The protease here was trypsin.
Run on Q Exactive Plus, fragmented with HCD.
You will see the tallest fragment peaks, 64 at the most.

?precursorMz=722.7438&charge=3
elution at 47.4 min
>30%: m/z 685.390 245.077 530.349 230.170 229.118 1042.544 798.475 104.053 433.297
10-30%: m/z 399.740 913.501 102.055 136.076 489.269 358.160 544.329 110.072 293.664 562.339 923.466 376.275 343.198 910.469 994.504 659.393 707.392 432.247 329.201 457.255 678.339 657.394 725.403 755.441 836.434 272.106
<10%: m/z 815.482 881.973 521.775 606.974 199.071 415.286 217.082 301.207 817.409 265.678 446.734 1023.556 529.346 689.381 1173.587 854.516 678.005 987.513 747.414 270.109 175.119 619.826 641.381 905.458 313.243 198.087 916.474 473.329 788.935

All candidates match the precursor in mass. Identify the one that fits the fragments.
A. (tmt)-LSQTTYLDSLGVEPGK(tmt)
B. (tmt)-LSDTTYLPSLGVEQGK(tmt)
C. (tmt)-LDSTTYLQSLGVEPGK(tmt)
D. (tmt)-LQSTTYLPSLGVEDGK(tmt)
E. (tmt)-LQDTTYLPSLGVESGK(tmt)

Choose C, (tmt)-LDSTTYLQSLGVEPGK(tmt).

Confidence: 99%
Explained peaks: y1 at 376.275; y2 at 433.297; y3 at 530.349; y3++ at 265.678; y4 at 659.393; y6 at 815.482; b5 at 747.414; b6 at 910.469; b7 at 1023.556; y2-H2O at 415.286; y4-H2O at 641.381; imm. E at 102.055; imm. Y at 136.076; cleaved tag at 230.170